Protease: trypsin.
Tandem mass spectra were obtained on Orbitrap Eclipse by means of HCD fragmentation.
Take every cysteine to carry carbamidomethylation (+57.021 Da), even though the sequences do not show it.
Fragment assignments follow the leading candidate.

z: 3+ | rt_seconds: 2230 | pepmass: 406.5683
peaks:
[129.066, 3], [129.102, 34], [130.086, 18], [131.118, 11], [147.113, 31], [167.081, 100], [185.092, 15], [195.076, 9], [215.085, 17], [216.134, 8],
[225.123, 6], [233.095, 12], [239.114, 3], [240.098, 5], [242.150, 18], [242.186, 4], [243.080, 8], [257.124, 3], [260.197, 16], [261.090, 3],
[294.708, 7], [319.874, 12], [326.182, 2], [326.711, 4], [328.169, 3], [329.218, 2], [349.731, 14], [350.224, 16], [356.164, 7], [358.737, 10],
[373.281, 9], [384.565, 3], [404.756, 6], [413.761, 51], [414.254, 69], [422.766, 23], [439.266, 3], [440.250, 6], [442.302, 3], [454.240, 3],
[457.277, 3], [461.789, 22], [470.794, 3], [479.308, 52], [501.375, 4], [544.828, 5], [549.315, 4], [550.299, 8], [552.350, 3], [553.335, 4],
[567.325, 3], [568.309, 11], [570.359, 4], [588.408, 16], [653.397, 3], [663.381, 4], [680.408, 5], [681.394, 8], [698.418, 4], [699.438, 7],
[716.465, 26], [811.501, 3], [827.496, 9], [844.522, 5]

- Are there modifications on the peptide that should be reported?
  Negative.

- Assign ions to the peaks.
  y1 +K (147.113), y2 +L (260.197), y3 +I (373.281), y4 +K (501.375), y5 +S (588.408), y5++ (294.708), y6 +Q (716.465), y6++ (358.737), y7 +Q (844.522), y7++ (422.766), y8++ +L (479.308), y8+++ (319.874), y9++ +M (544.828), b2 +EM (261.090), y1-H2O (129.102), y1-NH3 (130.086), y2-H2O (242.186), y6-NH3 (699.438), y6-H2O++ (349.731), y6-NH3++ (350.224), y7-NH3 (827.496), y7-H2O++ (413.761), y7-NH3++ (414.254), y8-NH3++ (470.794), b2-H2O (243.080), b3-H2O (356.164), a2 (233.095), int. SK (216.134), int. LQ (242.150), int. QQ (257.124), int. SKI (329.218), int. SKIL (442.302), int. QSKI (457.277)

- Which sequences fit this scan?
  EMLQQSKILK (99%)